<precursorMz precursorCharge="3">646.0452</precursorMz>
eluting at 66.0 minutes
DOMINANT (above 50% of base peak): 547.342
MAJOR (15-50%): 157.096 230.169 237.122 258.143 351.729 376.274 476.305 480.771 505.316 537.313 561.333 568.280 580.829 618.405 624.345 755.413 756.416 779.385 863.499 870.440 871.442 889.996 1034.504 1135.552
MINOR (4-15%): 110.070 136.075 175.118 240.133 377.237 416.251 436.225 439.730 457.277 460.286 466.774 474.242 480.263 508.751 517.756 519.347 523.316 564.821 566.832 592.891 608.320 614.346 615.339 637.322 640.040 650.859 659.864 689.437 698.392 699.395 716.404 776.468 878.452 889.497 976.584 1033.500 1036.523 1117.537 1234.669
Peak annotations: 230.169 cleaved tag; 351.729 b2++; 376.274 y1; 416.251 b3++; 480.771 b4++; 505.316 y2; 537.313 b5++; 580.829 b6++; 615.339 b7-H2O++; 618.405 y3; 624.345 b7++; 640.040 precursor-H2O+++; 650.859 b8-H2O++; 659.864 b8++; 689.437 y4; 716.404 b9++; 776.468 y5; 863.499 y6; 976.584 y7; 1234.669 y9
Peptide candidates:
1. [+229.1629]-K[+229.1629]DEELSSALEK[+229.1629]	0.99
Modifications: a TMT 6/10/11-plex tag on the N-terminus, a TMT 6/10/11-plex tag on K1 and a TMT 6/10/11-plex tag on K11
Precursor error: +0.2 ppm
Matched intensity: 29%
Species: Felis catus
Residues whose order the peaks leave open: K1-D2

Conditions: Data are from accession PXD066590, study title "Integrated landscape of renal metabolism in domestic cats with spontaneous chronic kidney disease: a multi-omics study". Species of origin: Felis catus. Experimental condition: material: kidney cortex. Peptides were generated by digestion with trypsin. Which instrument? Orbitrap Fusion Lumos.